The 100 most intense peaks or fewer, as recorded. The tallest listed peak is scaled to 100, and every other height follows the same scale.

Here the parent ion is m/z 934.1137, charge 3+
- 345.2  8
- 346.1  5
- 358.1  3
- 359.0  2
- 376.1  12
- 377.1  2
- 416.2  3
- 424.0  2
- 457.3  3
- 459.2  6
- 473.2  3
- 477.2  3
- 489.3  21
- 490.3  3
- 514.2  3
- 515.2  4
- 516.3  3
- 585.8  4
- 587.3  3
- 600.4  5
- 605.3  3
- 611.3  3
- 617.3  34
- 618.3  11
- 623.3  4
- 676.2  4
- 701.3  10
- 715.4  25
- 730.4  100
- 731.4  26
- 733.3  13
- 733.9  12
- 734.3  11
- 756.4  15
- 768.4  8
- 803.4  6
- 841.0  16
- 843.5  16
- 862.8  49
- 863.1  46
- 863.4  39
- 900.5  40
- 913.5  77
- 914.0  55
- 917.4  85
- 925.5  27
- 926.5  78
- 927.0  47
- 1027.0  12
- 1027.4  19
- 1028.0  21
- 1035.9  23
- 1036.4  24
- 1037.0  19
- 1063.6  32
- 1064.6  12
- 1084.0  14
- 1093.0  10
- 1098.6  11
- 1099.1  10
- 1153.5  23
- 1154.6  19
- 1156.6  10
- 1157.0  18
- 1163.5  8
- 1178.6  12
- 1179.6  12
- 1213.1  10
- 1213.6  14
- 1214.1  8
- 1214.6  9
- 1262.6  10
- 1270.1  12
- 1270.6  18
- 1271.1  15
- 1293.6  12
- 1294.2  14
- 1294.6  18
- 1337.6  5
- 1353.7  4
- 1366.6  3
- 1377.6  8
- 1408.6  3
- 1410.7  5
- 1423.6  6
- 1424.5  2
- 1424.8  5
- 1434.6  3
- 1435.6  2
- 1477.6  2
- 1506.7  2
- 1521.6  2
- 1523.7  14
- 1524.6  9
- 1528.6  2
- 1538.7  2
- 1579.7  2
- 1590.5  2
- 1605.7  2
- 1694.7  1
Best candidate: NFNTQATNRNTDGSTDYGILQINSR [98%]
Modified residues: none
Chemical formula: C115H182N38O44
Precursor mass error: +0.7 ppm
Intensity explained: 34%
Taxon: Gallus gallus
Neutral mass: 2799.319 Da
Residues whose order the peaks leave open: N1-T4, T7-T11, I22-R25
Fragment ions: y6 = 730.4, y8 = 900.5, a8 = 863.4, y5 = 617.3, y9 = 1063.6, y6 13C = 731.4, b19++ = 1036.4, y4 = 489.3, b21++ = 1157.0, y7 = 843.5, b3 or y3 = 376.1, y9 13C = 1064.6, b19-H2O++ = 1027.0, y10 = 1178.6, b23++ or y23++ = 1270.1, y5 13C = 618.3, y20++ = 1098.6, b11 = 1262.6, y22++ or b22++ = 1213.1, b12 = 1377.6, y13 = 1423.6, b4-H2O = 459.2, y5-NH3 = 600.4, b6 = 676.2, y4 13C = 490.3, b5 = 605.3, b13 = 1434.6, b4 = 477.2, b5-H2O = 587.3, y12 = 1366.6, y13 13C = 1424.5, b14 = 1521.6, y14 = 1538.7, b15-NH3 = 1605.7, b13 13C = 1435.6

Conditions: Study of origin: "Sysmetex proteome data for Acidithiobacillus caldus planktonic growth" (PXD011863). Taxon: Acidithiobacillus caldus. Conditions of this sample: material: planktonic cells. Digestion protease: trypsin. MS used: LTQ Orbitrap Elite. Low-resolution MS/MS; allow 0.5 m/z on fragment masses.